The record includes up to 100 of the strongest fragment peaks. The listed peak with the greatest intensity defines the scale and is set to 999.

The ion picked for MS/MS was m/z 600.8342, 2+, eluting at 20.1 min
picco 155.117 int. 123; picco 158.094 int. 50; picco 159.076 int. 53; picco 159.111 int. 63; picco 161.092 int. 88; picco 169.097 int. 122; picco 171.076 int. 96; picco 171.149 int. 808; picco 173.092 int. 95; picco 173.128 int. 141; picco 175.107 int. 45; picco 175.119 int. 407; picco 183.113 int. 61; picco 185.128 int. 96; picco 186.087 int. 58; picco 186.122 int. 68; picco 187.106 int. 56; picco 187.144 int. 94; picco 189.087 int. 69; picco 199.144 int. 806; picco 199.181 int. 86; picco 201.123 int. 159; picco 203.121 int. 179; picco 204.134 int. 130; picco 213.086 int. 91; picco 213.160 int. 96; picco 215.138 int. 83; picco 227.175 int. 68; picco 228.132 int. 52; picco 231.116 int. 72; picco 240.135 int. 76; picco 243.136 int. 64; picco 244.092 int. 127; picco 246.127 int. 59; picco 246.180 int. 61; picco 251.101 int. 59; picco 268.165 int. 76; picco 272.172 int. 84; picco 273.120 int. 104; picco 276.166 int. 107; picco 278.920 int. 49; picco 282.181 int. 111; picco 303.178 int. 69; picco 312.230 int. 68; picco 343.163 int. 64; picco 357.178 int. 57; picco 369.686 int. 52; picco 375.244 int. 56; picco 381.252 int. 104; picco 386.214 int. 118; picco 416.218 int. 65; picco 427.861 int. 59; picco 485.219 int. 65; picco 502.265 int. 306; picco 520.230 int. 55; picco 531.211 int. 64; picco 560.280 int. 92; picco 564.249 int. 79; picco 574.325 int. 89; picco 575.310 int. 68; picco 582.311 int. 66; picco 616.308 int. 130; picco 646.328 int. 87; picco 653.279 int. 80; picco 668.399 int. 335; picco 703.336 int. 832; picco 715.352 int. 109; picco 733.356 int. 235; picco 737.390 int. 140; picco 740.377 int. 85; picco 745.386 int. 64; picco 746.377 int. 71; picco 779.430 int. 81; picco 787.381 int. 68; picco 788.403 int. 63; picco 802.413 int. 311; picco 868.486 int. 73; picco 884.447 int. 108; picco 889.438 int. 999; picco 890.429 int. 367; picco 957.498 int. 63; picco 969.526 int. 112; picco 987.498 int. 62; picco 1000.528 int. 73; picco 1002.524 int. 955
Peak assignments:
| m/z | ion |
|---|---|
| 158.094 | y1-NH3 |
| 159.111 | SV-CO internal |
| 169.097 | SV-H2O internal |
| 171.149 | a2 |
| 173.128 | LS-CO internal |
| 175.119 | y1 |
| 183.113 | LS-H2O internal |
| 187.106 | SV internal |
| 199.144 | b2 |
| 201.123 | LS internal |
| 213.160 | VL internal |
| 276.166 | y2 |
| 312.230 | b3 |
| 343.163 | y6-H2O(2+) |
| 381.252 | b4-H2O |
| 502.265 | y4 |
| 616.308 | y5 |
| 703.336 | y6 |
| 779.430 | b8-NH3 |
| 802.413 | y7 |
| 889.438 | y8 |
| 1002.524 | y9 |
Best match: VVLSVSNPETR
Reliability: 99%
Elemental formula: C51H89N15O18; Monoisotopic mass: 1199.6510 Da; Mass error: +2.4 ppm; Bonds covered: 8 of 10; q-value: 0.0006; Measured neutral mass: 1199.654 Da

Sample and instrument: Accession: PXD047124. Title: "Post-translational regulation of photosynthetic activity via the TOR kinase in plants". Origin (species): Nicotiana benthamiana. The sample: material: leaf; treatment: biotin labelling; time: 30 min; extract: streptavidin enrichment of biotinylated proteins. Enzymatic digestion was performed using trypsin. MS2 spectra: HCD, acquired on Q Exactive.